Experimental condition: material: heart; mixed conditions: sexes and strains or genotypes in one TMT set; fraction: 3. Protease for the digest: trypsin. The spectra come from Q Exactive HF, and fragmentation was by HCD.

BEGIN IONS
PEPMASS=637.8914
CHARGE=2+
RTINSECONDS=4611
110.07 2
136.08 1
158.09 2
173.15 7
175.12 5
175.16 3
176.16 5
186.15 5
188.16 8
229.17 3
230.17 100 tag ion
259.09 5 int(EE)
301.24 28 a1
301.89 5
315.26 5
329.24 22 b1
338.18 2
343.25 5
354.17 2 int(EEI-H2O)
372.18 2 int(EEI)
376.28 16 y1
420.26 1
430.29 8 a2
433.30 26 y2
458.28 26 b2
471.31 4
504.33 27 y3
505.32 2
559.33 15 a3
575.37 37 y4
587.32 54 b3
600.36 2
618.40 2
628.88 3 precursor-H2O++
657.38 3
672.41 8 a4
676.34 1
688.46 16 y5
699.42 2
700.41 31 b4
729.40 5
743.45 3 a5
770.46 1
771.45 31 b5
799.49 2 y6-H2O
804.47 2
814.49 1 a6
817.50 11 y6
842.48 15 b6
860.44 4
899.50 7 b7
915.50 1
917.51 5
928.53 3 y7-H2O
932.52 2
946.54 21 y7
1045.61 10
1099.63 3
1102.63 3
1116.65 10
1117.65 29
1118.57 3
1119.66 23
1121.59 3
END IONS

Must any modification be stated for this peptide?
The answer is yes: a TMT 6/10/11-plex tag on the N-terminus and a TMT 6/10/11-plex tag on K8.

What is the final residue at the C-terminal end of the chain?
K, lysine.

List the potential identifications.
[+229.1629]-VEEIAAGK[+229.1629] (very strong, 99%)
Looks chimeric with: [+229.1629]-LQEEMLQR [z=2] - y1 175.12, b2 471.31, b3 600.36, y5 676.34, b4 729.40, b5 860.44